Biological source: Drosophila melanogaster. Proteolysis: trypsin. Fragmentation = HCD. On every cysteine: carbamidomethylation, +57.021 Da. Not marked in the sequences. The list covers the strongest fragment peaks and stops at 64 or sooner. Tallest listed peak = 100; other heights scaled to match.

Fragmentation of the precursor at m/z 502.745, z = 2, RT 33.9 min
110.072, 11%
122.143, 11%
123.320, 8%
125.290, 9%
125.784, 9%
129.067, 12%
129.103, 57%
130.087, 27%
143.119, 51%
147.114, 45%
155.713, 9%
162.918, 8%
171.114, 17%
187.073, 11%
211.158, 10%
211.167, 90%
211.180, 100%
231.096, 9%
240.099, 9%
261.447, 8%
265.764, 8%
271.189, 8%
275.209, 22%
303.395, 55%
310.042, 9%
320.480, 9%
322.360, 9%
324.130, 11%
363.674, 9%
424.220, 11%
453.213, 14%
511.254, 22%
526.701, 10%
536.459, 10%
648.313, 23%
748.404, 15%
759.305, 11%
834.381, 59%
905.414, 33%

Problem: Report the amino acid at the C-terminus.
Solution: That is lysine (K).

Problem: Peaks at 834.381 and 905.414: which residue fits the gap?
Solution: The distance between the peaks is 71.033, which fits the residue mass of alanine (A), 71.037.

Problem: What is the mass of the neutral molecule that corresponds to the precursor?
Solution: Subtract 1.00728 from the m/z and multiply the result by 2: 1003.475 Da.

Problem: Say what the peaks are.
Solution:
| m/z | ion |
|---|---|
| 110.072 | imm H |
| 129.103 | y1-H2O |
| 130.087 | y1-NH3 |
| 143.119 | a2 |
| 147.114 | y1 |
| 171.114 | b2 |
| 324.130 | GEH internal |
| 424.220 | y4 |
| 453.213 | y9²⁺ |
| 511.254 | y5 |
| 648.313 | y6 |
| 834.381 | y8 |
| 905.414 | y9 |

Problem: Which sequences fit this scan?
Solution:
1. VAGEHSGGYK, high, 99%

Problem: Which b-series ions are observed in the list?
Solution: b2.

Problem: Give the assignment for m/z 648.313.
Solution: The peak at m/z 648.313 belongs to y6, i.e. the last 6 residues (HSGGYK), charge 1+.

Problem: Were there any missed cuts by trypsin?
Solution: No missed sites.

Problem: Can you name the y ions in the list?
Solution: y1, y4, y5, y6, y8 and y9.